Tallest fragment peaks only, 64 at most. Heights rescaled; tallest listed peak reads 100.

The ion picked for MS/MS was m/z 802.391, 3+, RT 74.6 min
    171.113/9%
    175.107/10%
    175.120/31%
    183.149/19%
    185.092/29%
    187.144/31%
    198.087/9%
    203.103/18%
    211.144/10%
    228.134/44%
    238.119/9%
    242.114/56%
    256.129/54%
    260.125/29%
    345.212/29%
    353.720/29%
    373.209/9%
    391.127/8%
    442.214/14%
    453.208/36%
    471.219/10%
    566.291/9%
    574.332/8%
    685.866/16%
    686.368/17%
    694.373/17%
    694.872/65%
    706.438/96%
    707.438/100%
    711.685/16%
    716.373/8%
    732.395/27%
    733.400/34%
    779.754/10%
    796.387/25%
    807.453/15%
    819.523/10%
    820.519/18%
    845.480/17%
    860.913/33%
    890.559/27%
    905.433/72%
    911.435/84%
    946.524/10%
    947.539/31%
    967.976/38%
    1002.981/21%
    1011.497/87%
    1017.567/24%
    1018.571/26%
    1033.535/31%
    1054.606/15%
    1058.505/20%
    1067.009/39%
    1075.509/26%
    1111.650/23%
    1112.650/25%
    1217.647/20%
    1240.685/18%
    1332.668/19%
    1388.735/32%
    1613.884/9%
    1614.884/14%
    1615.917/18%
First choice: [Formyl]-QVQSLTC[Carbamidomethyl]EVDALKGTNESLER
Confidence: medium
Not ruled out: none in contention
Fragment matches: {"y1": 175.120, "a2": 228.134, "b2-18": 238.119, "b2": 256.129, "internal TC[Carbamidomethyl]E": 391.127, "b4-18": 453.208, "b4": 471.219, "b5-18": 566.291, "y13^2": 716.373, "prec-18^3": 796.387, "y15^2": 860.913, "y8": 905.433, "y16^2": 911.435, "y17^2": 967.976, "y18-17^2": 1002.981, "y18^2": 1011.497, "y9": 1033.535, "y19-17^2": 1067.009, "y11": 1217.647, "y12": 1332.668}

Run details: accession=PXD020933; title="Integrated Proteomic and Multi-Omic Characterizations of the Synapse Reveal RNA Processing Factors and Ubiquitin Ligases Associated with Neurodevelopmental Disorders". Species listed for the study: Homo sapiens and Mus musculus. Enzyme used for proteolysis: trypsin. Instrument: Q Exactive, HCD.